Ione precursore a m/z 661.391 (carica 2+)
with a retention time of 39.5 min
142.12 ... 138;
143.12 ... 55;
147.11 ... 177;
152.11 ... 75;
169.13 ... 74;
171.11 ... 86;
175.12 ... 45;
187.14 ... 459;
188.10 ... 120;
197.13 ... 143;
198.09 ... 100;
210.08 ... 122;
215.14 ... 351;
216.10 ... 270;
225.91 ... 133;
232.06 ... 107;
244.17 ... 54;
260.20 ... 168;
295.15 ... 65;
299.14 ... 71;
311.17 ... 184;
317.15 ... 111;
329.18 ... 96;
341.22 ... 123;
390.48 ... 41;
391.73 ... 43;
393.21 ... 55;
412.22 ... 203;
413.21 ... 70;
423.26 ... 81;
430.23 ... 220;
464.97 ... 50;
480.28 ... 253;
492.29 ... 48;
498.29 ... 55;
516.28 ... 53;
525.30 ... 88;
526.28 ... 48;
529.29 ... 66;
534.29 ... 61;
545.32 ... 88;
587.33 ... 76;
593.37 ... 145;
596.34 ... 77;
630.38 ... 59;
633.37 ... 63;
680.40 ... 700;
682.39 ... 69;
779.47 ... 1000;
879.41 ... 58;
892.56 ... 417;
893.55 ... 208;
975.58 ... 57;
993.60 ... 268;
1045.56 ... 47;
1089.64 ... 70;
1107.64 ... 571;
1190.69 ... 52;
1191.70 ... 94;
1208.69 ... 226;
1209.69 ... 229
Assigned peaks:
147.11 → y1
260.20 → y2
423.26 → y3
480.28 → y4
593.37 → y5
680.40 → y6
779.47 → y7
892.56 → y8
993.60 → y9
1107.64 → y10
1208.69 → y11
215.14 → b2
329.18 → b3
430.23 → b4
975.58 → y9-H2O
1089.64 → y10-H2O
545.32 → y10-H2O++
1190.69 → y11-H2O
197.13 → b2-H2O
311.17 → b3-H2O
412.22 → b4-H2O
525.30 → b5-H2O
526.28 → b5-NH3
1045.56 → b10-NH3
187.14 → a2
143.12 → int LG-CO
171.11 → int LG
188.10 → int TN-CO
198.09 → int TN-H2O
216.10 → int TN
299.14 → int TNT-H2O
317.15 → int TNT
1209.69 → y11 13C
Proposed peptide: ITNTLVSLGYLK (secure, 99%)
Modified residues: none
Molecular formula: C61H104N14O18
Monoisotopic mass: 1320.7653 Da
Cleavages seen: 11 of 11
Precursor neutral mass: 1320.767 Da

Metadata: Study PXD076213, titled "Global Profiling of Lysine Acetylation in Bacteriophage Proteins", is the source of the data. Protease used: trypsin. These are HCD spectra acquired on Q Exactive HF.